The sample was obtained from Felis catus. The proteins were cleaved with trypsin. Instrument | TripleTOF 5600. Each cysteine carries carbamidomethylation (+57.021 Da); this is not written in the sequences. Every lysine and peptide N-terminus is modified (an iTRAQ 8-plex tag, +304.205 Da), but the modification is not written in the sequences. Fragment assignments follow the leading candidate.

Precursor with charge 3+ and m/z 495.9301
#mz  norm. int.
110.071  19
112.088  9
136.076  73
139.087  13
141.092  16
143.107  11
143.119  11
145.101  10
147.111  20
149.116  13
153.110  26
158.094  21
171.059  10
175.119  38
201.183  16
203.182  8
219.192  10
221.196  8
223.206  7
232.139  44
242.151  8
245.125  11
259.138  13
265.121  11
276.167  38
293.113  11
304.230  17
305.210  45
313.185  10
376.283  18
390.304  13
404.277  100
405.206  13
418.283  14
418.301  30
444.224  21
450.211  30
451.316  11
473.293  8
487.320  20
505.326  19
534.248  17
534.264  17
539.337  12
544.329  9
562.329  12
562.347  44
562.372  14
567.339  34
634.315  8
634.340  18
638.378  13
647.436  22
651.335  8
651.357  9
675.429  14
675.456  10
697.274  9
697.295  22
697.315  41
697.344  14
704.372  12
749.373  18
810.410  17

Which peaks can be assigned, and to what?
ion	m/z
b1	404.277
intact tag	305.210
y2	232.139
y1	175.119
y1-NH3	158.094
y4	444.224
a1	376.283
y6	704.372
imm R-NH3	112.088
b2-H2O	473.293
b3	651.335

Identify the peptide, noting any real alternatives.
VSCMFIPDGR
Probability correct: 90%

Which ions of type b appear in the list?
b1 and b3.

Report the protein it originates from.
Thioredoxin-interacting protein (TXNIP, A0ABI8A7T7), residues 168 to 177.